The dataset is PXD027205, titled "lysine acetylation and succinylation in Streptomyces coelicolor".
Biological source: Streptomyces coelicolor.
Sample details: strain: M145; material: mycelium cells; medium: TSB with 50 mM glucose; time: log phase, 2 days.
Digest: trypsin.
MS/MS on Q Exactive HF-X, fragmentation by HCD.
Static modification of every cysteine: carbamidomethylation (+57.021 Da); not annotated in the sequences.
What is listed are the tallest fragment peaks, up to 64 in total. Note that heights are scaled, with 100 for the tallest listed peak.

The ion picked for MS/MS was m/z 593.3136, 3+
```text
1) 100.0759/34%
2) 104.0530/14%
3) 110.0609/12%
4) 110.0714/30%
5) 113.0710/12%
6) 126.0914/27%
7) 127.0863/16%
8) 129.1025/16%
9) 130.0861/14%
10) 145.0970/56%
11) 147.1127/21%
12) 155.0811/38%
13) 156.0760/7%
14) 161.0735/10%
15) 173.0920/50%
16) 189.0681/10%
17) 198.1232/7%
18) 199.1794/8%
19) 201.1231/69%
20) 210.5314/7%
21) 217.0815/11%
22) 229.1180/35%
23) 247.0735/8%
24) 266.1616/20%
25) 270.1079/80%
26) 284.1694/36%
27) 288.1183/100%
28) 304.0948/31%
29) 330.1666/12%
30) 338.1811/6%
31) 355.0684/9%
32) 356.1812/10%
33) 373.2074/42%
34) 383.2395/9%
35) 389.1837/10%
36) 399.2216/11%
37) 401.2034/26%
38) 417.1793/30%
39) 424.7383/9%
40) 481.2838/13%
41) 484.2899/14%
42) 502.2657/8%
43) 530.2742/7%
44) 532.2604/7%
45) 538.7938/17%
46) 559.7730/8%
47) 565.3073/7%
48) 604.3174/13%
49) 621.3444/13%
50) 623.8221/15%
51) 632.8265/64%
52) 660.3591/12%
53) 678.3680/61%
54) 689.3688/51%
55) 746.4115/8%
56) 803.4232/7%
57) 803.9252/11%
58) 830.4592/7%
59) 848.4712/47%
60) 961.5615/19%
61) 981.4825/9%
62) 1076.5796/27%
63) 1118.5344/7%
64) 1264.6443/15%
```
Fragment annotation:
| m/z | ion |
|---|---|
| 147.1127 | y(1) |
| 284.1694 | y(2) |
| 383.2395 | y(3) |
| 484.2899 | y(4) |
| 621.3444 | y(5) |
| 678.3680 | y(6) |
| 848.4712 | y(7) |
| 424.7383 | y(7)^2+ |
| 961.5615 | y(8) |
| 481.2838 | y(8)^2+ |
| 1076.5796 | y(9) |
| 538.7938 | y(9)^2+ |
| 604.3174 | y(10)^2+ |
| 1264.6443 | y(11) |
| 632.8265 | y(11)^2+ |
| 689.3688 | y(12)^2+ |
| 803.4232 | y(14)^2+ |
| 173.0920 | b(2) |
| 288.1183 | b(3) |
| 401.2034 | b(4) |
| 129.1025 | y(1)-18 |
| 130.0861 | y(1)-17 |
| 266.1616 | y(2)-18 |
| 660.3591 | y(6)-18 |
| 830.4592 | y(7)-18 |
| 623.8221 | y(11)-18^2+ |
| 155.0811 | b(2)-18 |
| 270.1079 | b(3)-18 |
| 145.0970 | a(2) |
| 373.2074 | a(4) |
| 161.0735 | int. GM-28 |
| 189.0681 | int. GM |
| 201.1231 | int. TV |
| 217.0815 | int. TD |
| 229.1180 | int. DI |
| 247.0735 | int. MD |
| 304.0948 | int. GMD |
| 330.1666 | int. TDI |
| 338.1811 | int. HTV |
| 399.2216 | int. DIK(ac) |
| 417.1793 | int. LGMD |
| 104.0530 | immonium M |
| 110.0714 | immonium H |
| 126.0914 | immonium K(ac)-17 |
| 803.9252 | y(14)^2+ isotope |
Best match: ATDILGMDIK(ac)GHTVHK
Estimated confidence: 99%
PTMs: acetylation on K10
Calculated mass: 1776.9193 Da
Explained intensity: 87%
Observed mass: 1776.919 Da
Residues whose order the peaks leave open: A1-T2